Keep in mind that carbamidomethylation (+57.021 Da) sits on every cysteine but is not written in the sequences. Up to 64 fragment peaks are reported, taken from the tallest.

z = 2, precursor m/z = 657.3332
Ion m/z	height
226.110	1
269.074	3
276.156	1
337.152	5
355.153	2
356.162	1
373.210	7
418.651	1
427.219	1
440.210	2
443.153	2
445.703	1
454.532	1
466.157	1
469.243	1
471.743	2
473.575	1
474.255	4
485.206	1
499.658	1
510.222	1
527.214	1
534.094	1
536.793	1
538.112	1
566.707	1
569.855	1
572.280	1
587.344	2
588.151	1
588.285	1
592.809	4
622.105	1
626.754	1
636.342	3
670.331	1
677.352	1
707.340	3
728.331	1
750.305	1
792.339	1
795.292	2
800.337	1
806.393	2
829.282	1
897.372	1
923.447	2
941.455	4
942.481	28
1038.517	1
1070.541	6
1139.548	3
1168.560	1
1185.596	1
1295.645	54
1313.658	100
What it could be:
1. ENKPEEITPEK (99%)
Calculated monoisotopic mass: 1312.6511 Da | Precursor error: +0.6 ppm | Matched intensity: 55% | Bond coverage: 7 of 10 | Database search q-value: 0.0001 | Protein match: Uncharacterized protein (SAMN05444388_102164, A0A1M5ILU5) | Residues: 2-12 | Neutral mass: 1312.652 Da
Interpreted peaks:
  276.16 y(2)+ +EK
  373.21 y(3)+ +P
  474.26 y(4)+ +T
  587.34 y(5)+ +I
  942.48 y(8)+ +PEE
  471.74 y(8)++
  592.81 y(10)++ +NK
  469.24 b(4)+
  941.46 b(8)+
  1038.52 b(9)+ +P
  923.45 b(8)-H2O+
  1313.66 p+

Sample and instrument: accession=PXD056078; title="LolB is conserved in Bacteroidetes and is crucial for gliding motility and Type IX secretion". Origin (species): Flavobacterium johnsoniae. Digestion protease: trypsin. The mass spectrometer used for acquisition was timsTOF Pro.